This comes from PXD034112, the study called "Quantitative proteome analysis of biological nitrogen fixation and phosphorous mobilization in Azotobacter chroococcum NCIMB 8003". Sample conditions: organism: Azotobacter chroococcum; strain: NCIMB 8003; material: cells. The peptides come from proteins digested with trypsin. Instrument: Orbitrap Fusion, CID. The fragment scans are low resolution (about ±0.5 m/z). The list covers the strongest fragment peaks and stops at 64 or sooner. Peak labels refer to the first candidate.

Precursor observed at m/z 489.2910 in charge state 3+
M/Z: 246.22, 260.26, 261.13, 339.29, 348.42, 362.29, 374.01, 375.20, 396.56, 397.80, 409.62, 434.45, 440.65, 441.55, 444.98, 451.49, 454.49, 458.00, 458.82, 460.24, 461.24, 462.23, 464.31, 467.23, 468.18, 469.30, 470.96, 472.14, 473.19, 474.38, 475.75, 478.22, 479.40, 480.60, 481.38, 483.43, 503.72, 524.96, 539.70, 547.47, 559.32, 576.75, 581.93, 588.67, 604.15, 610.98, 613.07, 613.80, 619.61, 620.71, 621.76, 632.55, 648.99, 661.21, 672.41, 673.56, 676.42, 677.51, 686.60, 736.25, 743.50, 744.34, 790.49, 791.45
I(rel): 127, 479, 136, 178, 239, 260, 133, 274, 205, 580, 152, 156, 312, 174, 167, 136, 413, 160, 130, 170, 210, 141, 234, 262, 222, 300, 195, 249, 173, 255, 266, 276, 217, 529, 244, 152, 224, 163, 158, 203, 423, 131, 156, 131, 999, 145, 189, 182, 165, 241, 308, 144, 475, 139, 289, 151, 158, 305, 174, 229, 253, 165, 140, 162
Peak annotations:
260.26,y2
362.29,b7(2+)
397.80,b8(2+)
440.65,y8(2+) or b13(3+)
454.49,b9(2+)
460.24,y4
467.23,b5-H2O
559.32,y5
604.15,b12(2+)
672.41,y6
673.56,y6+i
743.50,y7
Assignment: GIDKATHAIVAELK - 99%
Modified residues: none
Molecular formula: C65H112N18O20
Monoisotopic mass: 1464.8300 Da
Mass error: +14.4 ppm
Intensity explained: 30%
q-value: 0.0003
Observed mass: 1464.851 Da
Order not fixed by the main ion series: G1-H7, A11-E12, L13-K14